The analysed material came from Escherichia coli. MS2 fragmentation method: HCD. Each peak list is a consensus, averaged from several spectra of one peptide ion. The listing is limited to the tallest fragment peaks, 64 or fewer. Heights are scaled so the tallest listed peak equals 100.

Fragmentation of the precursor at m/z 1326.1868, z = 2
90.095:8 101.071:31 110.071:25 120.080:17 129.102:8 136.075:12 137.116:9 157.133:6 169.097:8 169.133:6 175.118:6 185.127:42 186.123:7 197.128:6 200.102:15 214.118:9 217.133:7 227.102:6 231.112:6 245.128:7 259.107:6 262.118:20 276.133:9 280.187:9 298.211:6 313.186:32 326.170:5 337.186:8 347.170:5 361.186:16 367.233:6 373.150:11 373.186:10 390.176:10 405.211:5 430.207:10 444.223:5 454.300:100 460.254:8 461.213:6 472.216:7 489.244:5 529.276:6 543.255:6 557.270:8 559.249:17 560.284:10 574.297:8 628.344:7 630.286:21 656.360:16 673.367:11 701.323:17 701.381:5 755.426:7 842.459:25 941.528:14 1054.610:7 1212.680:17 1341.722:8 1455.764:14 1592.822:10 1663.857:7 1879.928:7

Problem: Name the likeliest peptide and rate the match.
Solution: IAQFNVVSEAHNEGTIVSVSDGVIR[+10.0083]
Probability: 99%

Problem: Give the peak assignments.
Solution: 298.211 = y2; 454.300 = y4; 656.360 = y6; 755.426 = y7; 842.459 = y8; 941.528 = y9; 1054.610 = y10; 1212.680 = y12; 1341.722 = y13; 1455.764 = y14; 1592.822 = y15; 1663.857 = y16; 1879.928 = y18; 185.127 = b2; 313.186 = b3; 460.254 = b4; 574.297 = b5; 673.367 = b6; 557.270 = b5-NH3; 157.133 = a2; 186.123 = int NV-CO; 200.102 = int AQ; 214.118 = int NV; 262.118 = int FN; 276.133 = int QF; 347.170 = int AQF; 361.186 = int FNV; 390.176 = int QFN; 461.213 = int AQFN; 489.244 = int QFNV; 101.071 = immonium Q; 110.071 = immonium H; 120.080 = immonium F

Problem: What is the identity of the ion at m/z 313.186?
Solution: The m/z 313.186 peak is b3, meaning the first 3 residues (IAQ), charge 1+.

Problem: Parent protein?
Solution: ATP synthase subunit alpha (atpA, P0ABB0), residues 16 to 40.

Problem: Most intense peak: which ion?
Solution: The peak at m/z 454.300 is assigned to y4, which represents the last 4 residues (GVIR), charge 1+.